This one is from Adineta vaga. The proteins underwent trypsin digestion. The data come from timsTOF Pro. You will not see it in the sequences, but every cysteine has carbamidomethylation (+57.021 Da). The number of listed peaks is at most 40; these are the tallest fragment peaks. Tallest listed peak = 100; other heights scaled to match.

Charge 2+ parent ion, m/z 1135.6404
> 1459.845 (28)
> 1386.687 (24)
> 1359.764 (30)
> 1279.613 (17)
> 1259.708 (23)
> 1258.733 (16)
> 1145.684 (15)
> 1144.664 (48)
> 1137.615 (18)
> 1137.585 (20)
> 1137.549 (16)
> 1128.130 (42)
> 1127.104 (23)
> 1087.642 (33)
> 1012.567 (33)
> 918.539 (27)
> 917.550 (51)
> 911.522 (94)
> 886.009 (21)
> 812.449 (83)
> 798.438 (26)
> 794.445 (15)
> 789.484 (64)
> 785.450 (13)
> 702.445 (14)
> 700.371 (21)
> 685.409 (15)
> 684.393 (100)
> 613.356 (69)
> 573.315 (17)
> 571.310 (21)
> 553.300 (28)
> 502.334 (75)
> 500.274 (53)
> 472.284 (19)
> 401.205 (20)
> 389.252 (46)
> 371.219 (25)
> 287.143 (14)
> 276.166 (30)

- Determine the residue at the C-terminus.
  Arginine [R].

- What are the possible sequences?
  ALSEVLAQVTNGGIQSTVLLTR
Confidence in the match: 99%
Alternative assignments: nothing close

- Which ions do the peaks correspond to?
  276.166	y(2)
389.252	y(3)
502.334	y(4)
702.445	y(6)
789.484	y(7)
917.550	y(8)
1087.642	y(10)
1144.664	y(11)
1258.733	y(12)
1359.764	y(13)
886.009	y(17)^2+
401.205	b(4)
500.274	b(5)
613.356	b(6)
684.393	b(7)
812.449	b(8)
911.522	b(9)
1012.567	b(10)
794.445	b(8)-H2O

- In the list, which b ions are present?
  b4, b5, b6, b7, b8, b9 and b10.